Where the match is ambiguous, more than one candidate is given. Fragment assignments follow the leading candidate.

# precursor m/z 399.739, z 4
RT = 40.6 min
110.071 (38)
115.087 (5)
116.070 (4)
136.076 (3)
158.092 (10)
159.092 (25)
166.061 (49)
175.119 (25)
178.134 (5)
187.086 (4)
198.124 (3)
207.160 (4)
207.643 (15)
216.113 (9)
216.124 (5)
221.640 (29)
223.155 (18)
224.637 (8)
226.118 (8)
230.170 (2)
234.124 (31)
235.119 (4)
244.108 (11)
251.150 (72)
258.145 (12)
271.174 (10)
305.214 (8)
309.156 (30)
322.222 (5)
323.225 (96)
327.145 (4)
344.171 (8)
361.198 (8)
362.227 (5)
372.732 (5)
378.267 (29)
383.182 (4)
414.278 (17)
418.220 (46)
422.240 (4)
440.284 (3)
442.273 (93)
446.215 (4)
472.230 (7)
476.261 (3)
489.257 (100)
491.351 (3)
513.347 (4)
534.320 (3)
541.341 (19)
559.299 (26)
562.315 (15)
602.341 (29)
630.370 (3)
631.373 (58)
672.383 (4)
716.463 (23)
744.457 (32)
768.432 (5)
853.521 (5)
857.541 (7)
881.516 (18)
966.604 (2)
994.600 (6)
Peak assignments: {"175.119": "y1", "361.198": "y2", "418.220": "y3", "489.257": "y4", "602.341": "y5", "881.516": "b5", "994.600": "b6", "158.092": "y1-NH3", "344.171": "y2-NH3", "472.230": "y4-NH3", "853.521": "a5", "966.604": "a6", "110.071": "imm(H)", "159.092": "imm(W)", "305.214": "tag ion"}
Possible sequences:
1. (+304.21)-IHPQTIIAGWR (confidence 80%)
2. (+304.21)-HIPQTIIAGWR (confidence 20%)

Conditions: The biological material was derived from Rattus norvegicus. The peptides result from digestion with trypsin. Data were collected on Q Exactive HF.